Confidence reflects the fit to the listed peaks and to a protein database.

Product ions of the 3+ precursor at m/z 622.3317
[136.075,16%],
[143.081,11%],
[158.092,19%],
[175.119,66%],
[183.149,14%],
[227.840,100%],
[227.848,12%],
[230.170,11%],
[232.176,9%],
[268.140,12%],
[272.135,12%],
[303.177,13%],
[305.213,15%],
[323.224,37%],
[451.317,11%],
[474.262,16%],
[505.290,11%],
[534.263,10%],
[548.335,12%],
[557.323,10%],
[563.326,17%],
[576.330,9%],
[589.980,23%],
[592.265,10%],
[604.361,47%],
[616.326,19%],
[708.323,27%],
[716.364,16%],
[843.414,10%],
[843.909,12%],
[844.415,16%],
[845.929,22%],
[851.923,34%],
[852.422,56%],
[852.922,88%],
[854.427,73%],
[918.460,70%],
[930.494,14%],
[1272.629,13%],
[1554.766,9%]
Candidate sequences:
  (+304.21)-EAASQRPLSSSASNR [99%]
Error: +0.5 ppm
Explained intensity: 35%
Cleavages seen: 7 of 14
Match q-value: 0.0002
Measured neutral mass: 1863.973 Da
Annotated peaks: 918.46: y9, 175.12: y1, 708.32: y7, 845.93: b14 2+, 158.09: y1-NH3, 616.33: p-H2O 3+, 474.26: b6 2+, 716.36: y14 2+, 305.21: cleaved tag, 930.49: b6-NH3, 1272.63: y12-NH3, 548.34: a3, 272.14: y2-NH3, 505.29: b2, 534.26: y5, 576.33: b3

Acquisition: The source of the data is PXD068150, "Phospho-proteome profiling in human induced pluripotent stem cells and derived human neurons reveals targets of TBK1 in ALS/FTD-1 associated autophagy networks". The analysed material came from Homo sapiens. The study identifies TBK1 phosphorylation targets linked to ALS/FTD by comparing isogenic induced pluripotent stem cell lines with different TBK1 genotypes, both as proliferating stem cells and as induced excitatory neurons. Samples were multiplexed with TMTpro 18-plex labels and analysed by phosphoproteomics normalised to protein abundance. Recorded for this sample: method: TMTpro 18-plex, Orbitrap HCD MS2. Cleavage enzyme: trypsin. Precursors were fragmented using HCD.